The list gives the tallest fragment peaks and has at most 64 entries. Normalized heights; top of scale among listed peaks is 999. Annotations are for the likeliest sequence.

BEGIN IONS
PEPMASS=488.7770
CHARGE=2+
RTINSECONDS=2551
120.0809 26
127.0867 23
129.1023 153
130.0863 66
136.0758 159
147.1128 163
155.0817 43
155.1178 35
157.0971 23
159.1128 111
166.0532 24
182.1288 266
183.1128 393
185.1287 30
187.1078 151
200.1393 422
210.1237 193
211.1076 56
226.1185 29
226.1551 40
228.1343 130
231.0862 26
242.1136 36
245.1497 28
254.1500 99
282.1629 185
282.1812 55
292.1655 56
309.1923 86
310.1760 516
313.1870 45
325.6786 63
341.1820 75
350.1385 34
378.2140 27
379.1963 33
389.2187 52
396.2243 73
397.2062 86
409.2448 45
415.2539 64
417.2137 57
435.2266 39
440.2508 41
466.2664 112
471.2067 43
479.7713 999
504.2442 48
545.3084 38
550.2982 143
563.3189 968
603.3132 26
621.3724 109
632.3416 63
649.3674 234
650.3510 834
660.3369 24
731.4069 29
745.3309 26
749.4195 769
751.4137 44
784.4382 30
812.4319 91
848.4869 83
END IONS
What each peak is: internal PG-CO (127.0867) | y1-H2O (129.1023) | y1-NH3 (130.0863) | Imm-Y (136.0758) | y1 (147.1128) | internal PG (155.0817) | internal GV (157.0971) | internal VS-CO (159.1128) | internal VS (187.1078) | a2 (200.1393) | b2-H2O (210.1237) | b2-NH3 (211.1076) | b2 (228.1343) | internal SPG (242.1136) | internal PGV (254.1500) | y5(2+) (282.1629) | y2-H2O (292.1655) | b3-H2O (309.1923) | y2 (310.1760) | y6(2+) (325.6786) | internal VSPG (341.1820) | b4-H2O (396.2243) | b4-NH3 (397.2062) | y3 (409.2448) | internal PGVY (417.2137) | y4 (466.2664) | p-H2O(2+) (479.7713) | b6-H2O (550.2982) | y5 (563.3189) | y6-H2O (632.3416) | b7-H2O (649.3674) | y6 (650.3510) | y7-H2O (731.4069) | y7 (749.4195) | b8-H2O (812.4319) | y8 (848.4869)
Candidate sequences:
#1 QVVSPGVYK | 99%
Modified residues: none; Explained intensity: 82%; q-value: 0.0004; Protein match: Ciliary microtubule associated protein 1B (CIMAP1B, A8MYP8); Protein positions: 188-196; Measured neutral mass: 975.539 Da; Residues the ladder does not order: none

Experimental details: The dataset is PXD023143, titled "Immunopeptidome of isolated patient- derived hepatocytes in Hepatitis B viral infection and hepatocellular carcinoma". Origin (species): Homo sapiens. Enzyme field: none; sample not digested. Note that the data were acquired on Orbitrap Fusion Lumos with HCD fragmentation.